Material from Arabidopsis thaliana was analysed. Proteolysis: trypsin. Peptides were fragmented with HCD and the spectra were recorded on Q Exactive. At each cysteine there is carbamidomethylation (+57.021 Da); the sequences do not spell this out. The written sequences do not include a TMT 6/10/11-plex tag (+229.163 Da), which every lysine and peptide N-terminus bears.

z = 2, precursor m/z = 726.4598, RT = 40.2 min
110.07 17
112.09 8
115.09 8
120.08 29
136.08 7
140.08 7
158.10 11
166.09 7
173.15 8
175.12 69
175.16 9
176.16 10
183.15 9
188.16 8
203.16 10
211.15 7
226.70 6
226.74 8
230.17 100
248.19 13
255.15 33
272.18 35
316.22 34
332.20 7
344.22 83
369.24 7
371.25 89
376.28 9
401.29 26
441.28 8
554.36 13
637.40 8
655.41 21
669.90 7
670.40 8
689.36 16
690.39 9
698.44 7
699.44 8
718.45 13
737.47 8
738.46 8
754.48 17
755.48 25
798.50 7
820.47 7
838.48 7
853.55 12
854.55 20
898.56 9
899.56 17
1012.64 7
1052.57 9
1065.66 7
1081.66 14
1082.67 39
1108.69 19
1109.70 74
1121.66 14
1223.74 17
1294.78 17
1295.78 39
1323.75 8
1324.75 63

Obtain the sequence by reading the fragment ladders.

Precursor neutral mass is 1450.905 Da (m/z 726.4598, charge state 2+).

The y series is read from the C-terminus and starts from water plus a proton (19.018):
y1 175.12: +156.10 = R
y2 272.18: +97.06 = P
y3 371.25: +99.07 = V
y ion 698.44: +327.19 = an unread stretch
y ion 898.56: +200.12 = a gap that may be L/I + S, or T + V (this step gives no order)
y ion 1108.69: +210.13 = a gap that may be L/I + P (this step gives no order)
From the last y ion to the intact peptide (MH+): 343.22 = N with the terminal +229.16

From the N-terminus, the b series, with one proton (1.007) as its origin:
b1 344.22: +343.21 = N with the terminal +229.16
b2 441.28: +97.06 = P
b3 554.36: +113.08 = L/I
b4 655.41: +101.05 = T
b5 754.48: +99.07 = V
b6 853.55: +99.07 = V
b8 1081.66: +228.11 = a gap that may be D + L/I, or E + V, or M + P (this step gives no order)
Difference between MH+ less water and the last b ion: 352.24 = an unread stretch

Reading, N- to C-terminus: NPLTVV(228.11 Da)VPR (unresolved stretches are given as masses). Leu and Ile weigh the same, so both are written L.

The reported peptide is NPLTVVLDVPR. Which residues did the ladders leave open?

LD weighs 228.111, for the gap of 228.11.
Whole peptide: calculated 1450.871 Da, measured 1450.905.

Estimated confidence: firm, 99%
Peak labels: 230.17 = whole tag; 371.25 = y3; 344.22 = b1; 175.12 = y1; 272.18 = y2; 316.22 = a1; 255.15 = y2-NH3; 655.41 = b4; 1108.69 = y10; 754.48 = b5; 1081.66 = b8; 554.36 = b3; 853.55 = b6; 158.10 = y1-NH3; 898.56 = y8; 441.28 = b2; 112.09 = immonium R-NH3; 637.40 = b4-H2O; 698.44 = y6